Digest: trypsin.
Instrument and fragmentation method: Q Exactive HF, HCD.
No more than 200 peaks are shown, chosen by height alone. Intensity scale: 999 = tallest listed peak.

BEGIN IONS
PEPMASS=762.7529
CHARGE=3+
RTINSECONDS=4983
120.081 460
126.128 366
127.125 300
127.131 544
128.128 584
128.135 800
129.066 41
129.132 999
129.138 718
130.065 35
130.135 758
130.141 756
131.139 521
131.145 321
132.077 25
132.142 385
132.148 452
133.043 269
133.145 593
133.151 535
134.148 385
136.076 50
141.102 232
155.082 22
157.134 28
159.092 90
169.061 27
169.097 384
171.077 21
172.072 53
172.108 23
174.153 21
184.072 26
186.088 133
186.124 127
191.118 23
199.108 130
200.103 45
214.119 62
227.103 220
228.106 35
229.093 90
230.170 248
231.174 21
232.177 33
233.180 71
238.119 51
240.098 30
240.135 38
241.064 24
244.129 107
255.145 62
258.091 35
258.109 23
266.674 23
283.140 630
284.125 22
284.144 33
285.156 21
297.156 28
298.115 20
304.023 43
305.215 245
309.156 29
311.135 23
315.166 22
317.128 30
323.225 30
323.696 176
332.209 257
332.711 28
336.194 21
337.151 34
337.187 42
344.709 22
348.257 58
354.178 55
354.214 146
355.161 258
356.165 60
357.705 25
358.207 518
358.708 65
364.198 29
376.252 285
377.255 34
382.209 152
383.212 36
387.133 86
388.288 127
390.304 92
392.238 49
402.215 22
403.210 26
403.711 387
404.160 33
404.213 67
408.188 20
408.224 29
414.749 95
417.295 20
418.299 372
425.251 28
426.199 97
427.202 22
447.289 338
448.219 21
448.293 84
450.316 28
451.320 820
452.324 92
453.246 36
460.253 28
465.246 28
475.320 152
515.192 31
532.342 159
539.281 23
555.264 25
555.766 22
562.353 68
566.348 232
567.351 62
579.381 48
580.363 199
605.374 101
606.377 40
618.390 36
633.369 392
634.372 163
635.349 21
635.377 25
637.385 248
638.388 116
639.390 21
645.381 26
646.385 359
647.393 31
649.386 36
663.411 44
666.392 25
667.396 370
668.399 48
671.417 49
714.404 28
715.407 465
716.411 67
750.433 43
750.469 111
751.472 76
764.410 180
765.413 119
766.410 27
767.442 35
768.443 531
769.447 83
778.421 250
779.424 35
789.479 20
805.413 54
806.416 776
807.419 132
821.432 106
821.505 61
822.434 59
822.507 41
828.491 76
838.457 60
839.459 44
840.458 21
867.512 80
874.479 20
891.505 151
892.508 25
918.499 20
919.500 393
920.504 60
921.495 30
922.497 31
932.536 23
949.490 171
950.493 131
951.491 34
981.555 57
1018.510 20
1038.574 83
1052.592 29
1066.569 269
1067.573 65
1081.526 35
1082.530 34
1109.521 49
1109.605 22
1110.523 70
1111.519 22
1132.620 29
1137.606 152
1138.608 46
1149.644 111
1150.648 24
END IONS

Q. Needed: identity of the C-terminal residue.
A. Lysine [K].

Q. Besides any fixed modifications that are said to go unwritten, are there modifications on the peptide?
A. Yes (a TMTpro tag on the N-terminus, carbamidomethylation on C5 and a TMTpro tag on K16).

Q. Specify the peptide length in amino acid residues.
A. The peptide is 16 residues long.

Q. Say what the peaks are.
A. 120.081 (imm F); 126.128 (tag reporter); 127.125 (tag reporter); 127.131 (tag reporter); 128.128 (tag reporter); 128.135 (tag reporter); 129.132 (tag reporter); 129.138 (tag reporter); 130.135 (tag reporter); 130.141 (tag reporter); 131.139 (tag reporter); 131.145 (tag reporter); 132.142 (tag reporter); 132.148 (tag reporter); 133.043 (imm C(cam)); 133.145 (tag reporter); 133.151 (tag reporter); 134.148 (tag reporter); 229.093 (internal GGN); 240.135 (internal APA); 283.140 (internal PAN); 284.144 (internal PAN isotope); 285.156 (internal ANV); 297.156 (internal NVT-H2O); 305.215 (whole tag); 315.166 (internal NVT); 354.178 (internal APAN); 382.209 (internal PANV); 383.212 (internal PANV isotope); 390.304 (a(1)); 418.299 (b(1)); 425.251 (y(5)-H2O 2+); 451.320 (y(1)); 452.324 (y(1) isotope); 475.320 (b(2)); 532.342 (b(3)); 562.353 (y(2)-H2O); 580.363 (y(2)); 618.390 (a(4)); 646.385 (b(4)); 647.393 (b(4) isotope); 649.386 (y(3)-H2O); 667.396 (y(3)); 668.399 (y(3) isotope); 750.433 (y(4)-H2O); 768.443 (y(4)); 769.447 (y(4) isotope); 778.421 (a(5)); 779.424 (a(5) isotope); 806.416 (b(5)); 807.419 (b(5) isotope); 867.512 (y(5)); 891.505 (a(6)); 892.508 (a(6) isotope); 919.500 (b(6)); 920.504 (b(6) isotope); 981.555 (y(6)); 1038.574 (a(7)); 1052.592 (y(7)); 1066.569 (b(7)); 1067.573 (b(7) isotope); 1109.605 (a(8)); 1132.620 (y(8)-NH3); 1137.606 (b(8)); 1138.608 (b(8) isotope); 1149.644 (y(8)); 1150.648 (y(8) isotope)

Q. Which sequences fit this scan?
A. (tmtpro)-LGGNC(cam)IFAPANVTSEK(tmtpro)
Probability: 99%
Also possible: none found
Probably mixed in: (tmtpro)-AAWMGQC(cam)PEQALADK(tmtpro) [z=3] - 447.289 (b(2)); 566.348 (y(2)); 633.369 (b(3)); 637.385 (y(3)); 750.469 (y(4)); 764.410 (b(4)); 821.432 (b(5)); 821.505 (y(5)); 949.490 (b(6)); 1109.521 (b(7))